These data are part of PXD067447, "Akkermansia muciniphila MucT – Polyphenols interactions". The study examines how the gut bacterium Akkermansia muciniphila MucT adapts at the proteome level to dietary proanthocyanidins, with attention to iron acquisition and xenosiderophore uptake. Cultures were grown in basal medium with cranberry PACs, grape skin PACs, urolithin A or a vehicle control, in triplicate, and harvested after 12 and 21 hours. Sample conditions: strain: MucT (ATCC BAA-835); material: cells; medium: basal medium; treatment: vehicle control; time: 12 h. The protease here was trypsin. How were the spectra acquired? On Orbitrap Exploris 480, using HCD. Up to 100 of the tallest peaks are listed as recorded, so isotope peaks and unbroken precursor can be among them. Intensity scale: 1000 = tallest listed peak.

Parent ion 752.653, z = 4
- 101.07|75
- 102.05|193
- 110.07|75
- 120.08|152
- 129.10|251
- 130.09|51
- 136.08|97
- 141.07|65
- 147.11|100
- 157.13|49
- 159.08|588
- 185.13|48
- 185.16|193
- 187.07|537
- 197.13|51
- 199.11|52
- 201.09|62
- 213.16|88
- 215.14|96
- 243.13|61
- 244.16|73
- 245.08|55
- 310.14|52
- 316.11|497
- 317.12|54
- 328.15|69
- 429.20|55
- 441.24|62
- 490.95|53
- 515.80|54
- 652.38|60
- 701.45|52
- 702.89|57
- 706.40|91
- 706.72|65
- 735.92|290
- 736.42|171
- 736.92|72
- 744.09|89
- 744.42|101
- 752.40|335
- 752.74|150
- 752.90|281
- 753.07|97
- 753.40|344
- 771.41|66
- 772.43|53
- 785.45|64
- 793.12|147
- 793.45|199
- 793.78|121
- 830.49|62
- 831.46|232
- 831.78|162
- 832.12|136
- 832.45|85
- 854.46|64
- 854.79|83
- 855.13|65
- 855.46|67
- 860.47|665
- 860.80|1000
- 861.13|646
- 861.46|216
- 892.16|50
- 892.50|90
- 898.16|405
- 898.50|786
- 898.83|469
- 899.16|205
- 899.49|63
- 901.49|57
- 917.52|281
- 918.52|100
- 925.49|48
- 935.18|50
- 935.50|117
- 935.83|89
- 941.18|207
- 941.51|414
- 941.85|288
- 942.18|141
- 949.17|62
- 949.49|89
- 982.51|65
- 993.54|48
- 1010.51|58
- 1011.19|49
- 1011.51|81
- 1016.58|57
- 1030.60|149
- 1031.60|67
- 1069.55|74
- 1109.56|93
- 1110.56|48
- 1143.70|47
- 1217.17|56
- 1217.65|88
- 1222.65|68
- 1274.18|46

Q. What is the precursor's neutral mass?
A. Neutral mass = 4 × (m/z − 1.00728) = 3006.583 Da.

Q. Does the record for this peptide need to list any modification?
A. The answer is no.

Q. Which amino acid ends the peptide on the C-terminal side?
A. K, lysine.

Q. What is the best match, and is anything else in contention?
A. DAELSDFIYRVEVPTELISEVRNGKK (prob. 0.99)

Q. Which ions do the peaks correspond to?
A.
- imm(E), 102.05
- imm(F), 120.08
- y1-H2O, 129.10
- y1-NH3, 130.09
- imm(Y), 136.08
- y1, 147.11
- a2, 159.08
- b2, 187.07
- int VP, 197.13
- int PT, 199.11
- int AE, 201.09
- int EL-CO, 215.14
- int EL, 243.13
- int PTE-H2O, 310.14
- b3, 316.11
- b3 isotope, 317.12
- int PTE, 328.15
- b4, 429.20
- int PTEL, 441.24
- y13+++, 490.95
- y9++, 515.80
- y6, 701.45
- y18+++, 706.40
- y13++, 735.92
- y13++ isotope, 736.42
- y13++ 2nd isotope, 736.92
- y19+++, 744.09
- y14++, 785.45
- y20+++, 793.12
- y20+++ isotope, 793.45
- y7, 830.49
- y21+++, 831.46
- y22+++, 860.47
- y22+++ isotope, 860.80
- y22+++ 2nd isotope, 861.13
- y22+++ 3rd isotope, 861.46
- y23+++, 898.16
- y23+++ isotope, 898.50
- y23+++ 2nd isotope, 898.83
- y23+++ 3rd isotope, 899.16
- y8, 917.52
- y8 isotope, 918.52
- y24+++, 941.18
- y24+++ isotope, 941.51
- y24+++ 2nd isotope, 941.85
- y24+++ 3rd isotope, 942.18
- y9, 1030.60
- y9 isotope, 1031.60
- y10, 1143.70